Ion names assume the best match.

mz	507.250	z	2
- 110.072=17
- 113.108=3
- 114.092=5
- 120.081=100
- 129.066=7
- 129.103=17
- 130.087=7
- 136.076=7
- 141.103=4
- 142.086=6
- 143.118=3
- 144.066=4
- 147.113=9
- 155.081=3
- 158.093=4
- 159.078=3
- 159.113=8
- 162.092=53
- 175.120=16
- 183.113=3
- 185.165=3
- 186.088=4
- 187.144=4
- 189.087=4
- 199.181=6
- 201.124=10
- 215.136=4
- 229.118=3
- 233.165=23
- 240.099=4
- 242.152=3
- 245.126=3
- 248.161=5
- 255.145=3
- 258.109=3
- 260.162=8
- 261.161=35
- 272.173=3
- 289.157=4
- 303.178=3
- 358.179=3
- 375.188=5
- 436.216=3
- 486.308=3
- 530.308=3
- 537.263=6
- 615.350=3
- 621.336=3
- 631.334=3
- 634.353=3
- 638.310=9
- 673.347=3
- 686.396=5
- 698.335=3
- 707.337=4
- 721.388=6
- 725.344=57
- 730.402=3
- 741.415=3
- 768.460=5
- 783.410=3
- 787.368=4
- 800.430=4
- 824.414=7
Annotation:
y1 +R: 175.120
y2 +N: 289.157
b6: 725.344
y1-NH3: 158.093
b6-H2O: 707.337
Sequence: (pyro)-QELEELNR, 0.35

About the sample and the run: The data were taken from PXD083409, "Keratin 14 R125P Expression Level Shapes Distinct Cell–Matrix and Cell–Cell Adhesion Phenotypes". The sample derives from Homo sapiens. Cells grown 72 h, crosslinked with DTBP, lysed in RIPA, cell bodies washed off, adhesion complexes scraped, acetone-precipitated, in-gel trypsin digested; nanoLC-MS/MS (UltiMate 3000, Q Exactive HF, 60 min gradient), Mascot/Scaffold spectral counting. The digestion used trypsin. Note that the instrument was Q Exactive HF.